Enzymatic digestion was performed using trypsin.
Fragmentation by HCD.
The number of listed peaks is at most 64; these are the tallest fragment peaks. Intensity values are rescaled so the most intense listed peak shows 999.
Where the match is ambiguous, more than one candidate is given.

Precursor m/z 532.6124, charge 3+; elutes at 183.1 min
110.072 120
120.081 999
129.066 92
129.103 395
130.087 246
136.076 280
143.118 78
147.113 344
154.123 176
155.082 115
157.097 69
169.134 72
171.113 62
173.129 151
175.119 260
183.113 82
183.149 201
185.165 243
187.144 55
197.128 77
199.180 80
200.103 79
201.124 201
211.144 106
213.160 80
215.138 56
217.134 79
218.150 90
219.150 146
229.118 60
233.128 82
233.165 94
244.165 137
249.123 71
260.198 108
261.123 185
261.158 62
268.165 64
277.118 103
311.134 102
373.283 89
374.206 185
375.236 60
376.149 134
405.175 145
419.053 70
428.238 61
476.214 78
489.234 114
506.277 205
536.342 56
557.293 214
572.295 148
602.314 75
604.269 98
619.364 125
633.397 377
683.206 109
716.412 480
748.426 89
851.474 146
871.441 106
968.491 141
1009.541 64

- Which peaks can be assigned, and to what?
  m/z 147.113: y1
m/z 260.198: y2
m/z 373.283: y3
m/z 187.144: y3(2+)
m/z 536.342: y4
m/z 633.397: y5
m/z 748.426: y6
m/z 277.118: b2
m/z 405.175: b3
m/z 476.214: b4
m/z 604.269: b5
m/z 129.103: y1-H2O
m/z 130.087: y1-NH3
m/z 249.123: a2
m/z 374.206: int(PYL)
m/z 376.149: int(DPY)
m/z 489.234: int(LDPY)
m/z 120.081: imm F
m/z 136.076: imm Y

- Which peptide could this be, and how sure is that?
  FEQAQMLDPYLIK
Assignment confidence: 99%
Close rivals: none found